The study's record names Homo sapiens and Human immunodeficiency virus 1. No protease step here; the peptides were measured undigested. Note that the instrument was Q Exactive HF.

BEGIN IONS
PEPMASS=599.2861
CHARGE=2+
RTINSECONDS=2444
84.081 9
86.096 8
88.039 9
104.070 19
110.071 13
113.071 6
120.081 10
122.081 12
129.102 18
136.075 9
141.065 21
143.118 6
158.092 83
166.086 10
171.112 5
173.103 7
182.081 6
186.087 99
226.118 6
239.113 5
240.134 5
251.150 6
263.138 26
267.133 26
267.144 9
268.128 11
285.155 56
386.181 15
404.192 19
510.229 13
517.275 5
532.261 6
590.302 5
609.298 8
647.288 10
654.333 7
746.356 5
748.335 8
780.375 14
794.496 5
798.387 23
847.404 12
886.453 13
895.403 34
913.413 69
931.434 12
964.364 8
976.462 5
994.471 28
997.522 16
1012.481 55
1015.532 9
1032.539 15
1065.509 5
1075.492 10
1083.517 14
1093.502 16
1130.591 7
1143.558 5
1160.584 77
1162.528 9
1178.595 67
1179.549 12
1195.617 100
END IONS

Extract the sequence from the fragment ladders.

For the precursor at m/z 599.2861 in charge state 2+, the neutral mass is 1196.558 Da.

y series | from C-terminus | start H2O + H+ (19.018):
y1 166.086: +147.068 = F
y2 267.133: +101.047 = T
y3 404.192: +137.059 = H
y4 517.275: +113.083 = L/I
y5 654.333: +137.058 = H
y7 798.387: +144.054 = a gap consistent with G + S
y8 913.413: +115.026 = D
y9 1012.481: +99.068 = V
y10 1083.517: +71.036 = A
Remaining mass between the last y ion and MH+: 114.05 = N

b series, N-terminal residue first, counted from a proton (1.007):
b2 186.087: +185.080 = a gap consistent with A + N, or G + Q
b3 285.155: +99.068 = V
b? 931.434: +646.279 = an open gap
The whole peptide (MH+ - H2O) lies 248.12 above the last b ion, matching a gap consistent with F + T

From these steps alone: NAVD<144.054>HLHTF. Leu and Ile weigh the same, so both are written L.

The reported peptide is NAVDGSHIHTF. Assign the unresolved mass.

Gap 144.054 -> GS (144.053)
Total: 1196.557 Da calculated, 1196.558 Da from the precursor.

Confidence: confident
Fragment annotation:
y_1	166.09
y_2	267.13
y_3	404.19
y_4	517.28
y_5	654.33
y_7	798.39
y_8	913.41
y_9	1012.48
y_10	1083.52
b_2	186.09
b_3	285.16
b_9	931.43
y_3-H2O	386.18
y_7-H2O	780.38
y_8-H2O	895.40
y_9-H2O	994.47
y_10-H2O	1065.51
b_3-H2O	267.14
b_3-NH3	268.13
a_2	158.09
int. AV-CO	143.12
int. AV	171.11
int. HT	239.11
int. HI	251.15
Imm-L/I	86.10
Imm-D	88.04
Imm-H	110.07
Imm-F	120.08